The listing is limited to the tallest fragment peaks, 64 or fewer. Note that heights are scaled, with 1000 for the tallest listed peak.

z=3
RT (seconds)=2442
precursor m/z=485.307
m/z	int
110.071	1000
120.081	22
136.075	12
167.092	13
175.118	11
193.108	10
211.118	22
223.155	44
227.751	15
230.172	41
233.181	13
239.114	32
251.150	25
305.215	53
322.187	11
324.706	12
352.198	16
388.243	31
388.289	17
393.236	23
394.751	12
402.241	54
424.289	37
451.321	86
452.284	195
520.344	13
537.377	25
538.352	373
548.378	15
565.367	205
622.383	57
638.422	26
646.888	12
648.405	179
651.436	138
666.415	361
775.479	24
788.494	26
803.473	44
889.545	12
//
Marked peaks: 110.071 is immonium H | 538.352 is y2 | 666.415 is b3 | 565.367 is b2 | 452.284 is b1 | 648.405 is b3-H2O | 651.436 is y3 | 451.321 is y1 | 402.241 is b4(2+) | 305.215 is intact tag | 223.155 is HI-CO internal | 803.473 is b4 | 424.289 is a1 | 239.114 is TH internal | 638.422 is a3 | 788.494 is y4 | 251.150 is HI internal | 537.377 is a2 | 775.479 is a4 | 393.236 is b4-H2O(2+) | 120.081 is immonium F | 211.118 is TH-CO internal | 352.198 is ITH internal | 520.344 is y2-H2O | 394.751 is y4(2+) | 889.545 is y5
Putative peptide: (tmtpro)-FITHISK(tmtpro), probability 99%
Modifications: a TMTpro tag on the N-terminus and a TMTpro tag on K7
Formula: C56[13C]14H114N12[15N]4O16
Calculated mass: 1452.8950 Da
Explained intensity: 92%
Bond coverage: 6 of 6
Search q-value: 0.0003
Protein's organism: Homo sapiens

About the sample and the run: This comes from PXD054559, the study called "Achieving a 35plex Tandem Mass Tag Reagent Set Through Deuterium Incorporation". The specimen is from Homo sapiens. Recorded for this sample: material: cells. enzyme=trypsin. Fragmented by HCD.